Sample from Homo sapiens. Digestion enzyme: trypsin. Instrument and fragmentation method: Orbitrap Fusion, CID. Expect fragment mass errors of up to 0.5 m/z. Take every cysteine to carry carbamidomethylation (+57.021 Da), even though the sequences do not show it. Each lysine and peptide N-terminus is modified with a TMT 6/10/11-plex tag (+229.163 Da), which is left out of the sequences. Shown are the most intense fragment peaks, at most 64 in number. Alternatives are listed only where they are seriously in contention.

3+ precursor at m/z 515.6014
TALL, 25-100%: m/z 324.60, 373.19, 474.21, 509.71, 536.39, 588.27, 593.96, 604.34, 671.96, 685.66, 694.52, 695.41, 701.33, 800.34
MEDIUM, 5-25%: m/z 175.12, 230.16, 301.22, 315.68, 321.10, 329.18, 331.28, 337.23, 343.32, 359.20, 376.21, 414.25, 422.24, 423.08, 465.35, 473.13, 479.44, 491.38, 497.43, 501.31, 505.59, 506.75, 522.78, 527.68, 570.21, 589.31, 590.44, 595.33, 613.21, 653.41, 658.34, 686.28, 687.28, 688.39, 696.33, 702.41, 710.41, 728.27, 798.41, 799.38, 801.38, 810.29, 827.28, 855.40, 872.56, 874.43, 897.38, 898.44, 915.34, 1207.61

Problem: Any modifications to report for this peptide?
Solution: No, there is none to report.

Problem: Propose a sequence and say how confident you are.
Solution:
1. EDRDVLSYYR	99%

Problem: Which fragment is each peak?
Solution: 175.12 = y1; 501.31 = y3; 588.27 = y4; 701.33 = y5; 800.34 = y6; 915.34 = y7; 536.39 = y8^2; 593.96 = y9^2; 359.20 = b1; 474.21 = b2; 315.68 = b3^2; 373.19 = b4^2; 479.44 = b6^2; 522.78 = b7^2; 1207.61 = b8; 604.34 = b8^2; 685.66 = b9^2; 321.10 = y2-NH3; 570.21 = y4-H2O; 595.33 = b8-H2O^2; 331.28 = a1; 509.71 = p-H2O^3; 589.31 = y4 M+1; 702.41 = y5 M+1; 801.38 = y6 M+1

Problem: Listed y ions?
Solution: y1, y3, y4, y5, y6, y7, y8 and y9.

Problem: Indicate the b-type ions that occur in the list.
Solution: b1, b2, b3, b4, b6, b7, b8 and b9.

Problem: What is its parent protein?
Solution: Inositol 1,4,5-trisphosphate-gated calcium channel ITPR1 (ITPR1, Q14643), residues 726 to 735.